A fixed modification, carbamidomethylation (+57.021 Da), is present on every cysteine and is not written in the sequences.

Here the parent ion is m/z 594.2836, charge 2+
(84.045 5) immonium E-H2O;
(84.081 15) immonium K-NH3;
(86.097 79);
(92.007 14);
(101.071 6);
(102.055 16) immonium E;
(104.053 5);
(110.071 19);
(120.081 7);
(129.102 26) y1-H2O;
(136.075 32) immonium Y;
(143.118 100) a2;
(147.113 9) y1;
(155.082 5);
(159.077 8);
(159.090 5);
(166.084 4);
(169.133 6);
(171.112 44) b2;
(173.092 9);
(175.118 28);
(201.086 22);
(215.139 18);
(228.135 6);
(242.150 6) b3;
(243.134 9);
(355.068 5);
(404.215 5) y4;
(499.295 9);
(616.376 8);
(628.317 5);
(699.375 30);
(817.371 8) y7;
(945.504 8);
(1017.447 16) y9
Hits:
1. AVAESYYGAEK - 99%
Molecular formula: C53H78N12O19
Precursor error: +1.7 ppm
Share of listed intensity explained: 47%
Protein match: Clp R domain-containing protein (PANT1444_LOCUS13541, A0A7S0HT39)

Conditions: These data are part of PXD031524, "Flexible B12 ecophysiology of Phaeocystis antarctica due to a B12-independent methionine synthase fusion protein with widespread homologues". Sample organism: Phaeocystis antarctica. The digesting enzyme was trypsin. Source instrument: Q Exactive.